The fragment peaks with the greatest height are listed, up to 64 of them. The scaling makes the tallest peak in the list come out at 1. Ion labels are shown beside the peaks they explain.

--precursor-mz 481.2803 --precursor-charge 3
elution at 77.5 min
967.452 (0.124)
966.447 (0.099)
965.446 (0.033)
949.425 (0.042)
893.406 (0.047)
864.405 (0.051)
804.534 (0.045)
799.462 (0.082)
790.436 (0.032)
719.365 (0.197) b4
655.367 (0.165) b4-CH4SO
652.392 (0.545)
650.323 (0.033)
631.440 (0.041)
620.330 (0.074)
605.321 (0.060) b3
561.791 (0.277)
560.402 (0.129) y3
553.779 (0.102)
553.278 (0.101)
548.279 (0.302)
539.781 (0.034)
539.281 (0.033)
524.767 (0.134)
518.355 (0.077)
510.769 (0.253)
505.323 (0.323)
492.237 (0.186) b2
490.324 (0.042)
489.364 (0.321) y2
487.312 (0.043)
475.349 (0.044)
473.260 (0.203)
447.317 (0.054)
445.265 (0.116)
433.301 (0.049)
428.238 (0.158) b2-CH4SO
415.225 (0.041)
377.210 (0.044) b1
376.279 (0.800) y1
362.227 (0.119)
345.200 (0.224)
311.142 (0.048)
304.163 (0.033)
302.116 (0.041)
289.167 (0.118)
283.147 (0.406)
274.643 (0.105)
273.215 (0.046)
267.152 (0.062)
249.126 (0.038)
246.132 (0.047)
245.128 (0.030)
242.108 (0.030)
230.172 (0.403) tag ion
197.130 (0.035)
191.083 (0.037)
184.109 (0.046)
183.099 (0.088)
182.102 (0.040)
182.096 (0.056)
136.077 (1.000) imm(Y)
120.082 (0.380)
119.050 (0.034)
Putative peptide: (tmt)-M(ox)DINYAIK(tmt)
Estimated confidence: confident, 99%
Modifications: a TMT 6/10/11-plex tag on the N-terminus, oxidation on M1 and a TMT 6/10/11-plex tag on K8 | Cleavages seen: 7 of 7 | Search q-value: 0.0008 | Species: Desulfitobacterium hafniense | Precursor neutral mass: 1440.819 Da | Order not fixed by the main ion series: none

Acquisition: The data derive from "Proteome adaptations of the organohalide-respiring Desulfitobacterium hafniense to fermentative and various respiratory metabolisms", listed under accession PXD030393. Sample from Desulfitobacterium hafniense DCB-2. Sample conditions: strain: DCB-2; material: cells; extract: OFF-Gel peptide fraction; fraction: 06. Peptides were generated by digestion with trypsin. Spectra from Orbitrap Fusion Lumos, fragmentation method HCD.